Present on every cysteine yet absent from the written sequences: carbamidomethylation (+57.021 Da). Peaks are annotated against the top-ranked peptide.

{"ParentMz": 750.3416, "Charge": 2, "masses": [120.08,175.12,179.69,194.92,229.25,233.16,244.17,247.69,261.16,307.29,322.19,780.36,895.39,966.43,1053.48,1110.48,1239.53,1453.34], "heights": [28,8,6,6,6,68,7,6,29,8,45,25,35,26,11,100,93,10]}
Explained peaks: 175.12 is y1+ +R, 322.19 is y2+ +F, 780.36 is y6+, 895.39 is y7+ +D, 966.43 is y8+ +A, 1110.48 is y10+ +GS, 1239.53 is y11+ +E, 261.16 is b2+ +LF, 233.16 is a2+, 120.08 is F immonium
Candidates: {"LFEGSADQQSDFR": "secure, 99%"}
Modifications: none
Formula: C64H94N18O24
Cleavages seen: 7 of 12
Neutral mass: 1498.669 Da

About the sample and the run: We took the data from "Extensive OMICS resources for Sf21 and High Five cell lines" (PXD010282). The study covers Spodoptera frugiperda and Trichoplusia ni. Recorded for this sample: strain: High Five; material: cells; extract: tryptic peptides, high pH reversed-phase prefractionated; method: MaxQuant Andromeda peak list, HCD FTMS. Peptides were produced with trypsin as the protease. Note that fragments of known charge are reported as if singly charged.